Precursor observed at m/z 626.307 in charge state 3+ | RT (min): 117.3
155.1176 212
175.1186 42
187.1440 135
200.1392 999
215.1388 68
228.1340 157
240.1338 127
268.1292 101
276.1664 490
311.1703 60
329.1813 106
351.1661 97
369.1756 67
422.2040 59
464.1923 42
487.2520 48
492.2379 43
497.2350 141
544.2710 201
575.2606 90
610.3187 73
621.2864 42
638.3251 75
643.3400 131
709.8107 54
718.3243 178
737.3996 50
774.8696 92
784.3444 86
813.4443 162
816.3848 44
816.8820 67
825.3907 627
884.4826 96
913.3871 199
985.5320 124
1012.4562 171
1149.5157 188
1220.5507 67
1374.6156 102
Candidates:
  [Carbamidomethyl]-GITINTAHVEYETDTR	65%
Identified fragments: {"y1": 175.1186, "internal IT-CO": 187.1440, "a2": 200.1392, "internal IT": 215.1388, "b2": 228.1340, "y2": 276.1664, "b3-H2O": 311.1703, "b3": 329.1813, "y4": 492.2379, "y9++": 575.2606, "y5": 621.2864, "y12-NH3++": 709.8107, "y12++": 718.3243, "y13++": 774.8696, "y6": 784.3444, "y14-H2O++": 816.3848, "y14-NH3++": 816.8820, "y14++": 825.3907, "y7": 913.3871, "y8": 1012.4562, "y9": 1149.5157, "y10": 1220.5507}

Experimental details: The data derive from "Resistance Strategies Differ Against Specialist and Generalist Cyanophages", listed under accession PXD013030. The peptides result from digestion with trypsin. Instrument and fragmentation method: Q Exactive, HCD.